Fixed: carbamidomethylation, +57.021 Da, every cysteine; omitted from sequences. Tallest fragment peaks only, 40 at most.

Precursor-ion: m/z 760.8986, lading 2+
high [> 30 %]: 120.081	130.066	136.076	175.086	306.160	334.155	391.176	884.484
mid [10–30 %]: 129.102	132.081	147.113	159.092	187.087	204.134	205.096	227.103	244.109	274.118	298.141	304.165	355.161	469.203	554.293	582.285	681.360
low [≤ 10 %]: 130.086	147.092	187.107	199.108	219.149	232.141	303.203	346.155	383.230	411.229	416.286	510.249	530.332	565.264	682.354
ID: FWGFVPEQNLVGK
Estimated confidence: 99%
Intensity explained: 62% | Backbone bonds with an ion: 8 of 12 | Protein match: Signal peptidase I (lepB, B4F048) | Residues: 283-295 | Neutral mass: 1519.783 Da
Peaks accounted for: y1+ 147.11 | y2+ 204.13 | y3+ 303.20 | y4+ 416.29 | y5+ 530.33 | y8+ 884.48 | b2+ 334.16 | b3+ 391.18 | y1-H2O+ 129.10 | y1-NH3+ 130.09 | y2-NH3+ 187.11 | a2+ 306.16 | internal PE-CO 199.11 | internal GF 205.10 | internal PE 227.10 | internal WG 244.11 | internal GFV 304.17 | internal PEQ 355.16 | internal PEQN 469.20 | internal PEQNL 582.29 | internal PEQNLV 681.36 | Imm-F 120.08 | Imm-W 159.09

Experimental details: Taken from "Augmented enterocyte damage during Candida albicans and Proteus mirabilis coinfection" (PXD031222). Organisms in this study: Candida albicans and Proteus mirabilis HI4320. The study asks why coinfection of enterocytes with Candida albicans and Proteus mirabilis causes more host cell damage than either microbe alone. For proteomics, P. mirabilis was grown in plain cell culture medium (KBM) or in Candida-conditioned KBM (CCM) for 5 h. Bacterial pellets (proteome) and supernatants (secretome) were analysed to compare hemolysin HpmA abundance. Sample conditions: strain: HI4320; medium: KBM cell culture medium; treatment: none (unconditioned medium); time: 5 h. The digest was prepared with trypsin. Acquisition instrument: Q Exactive HF.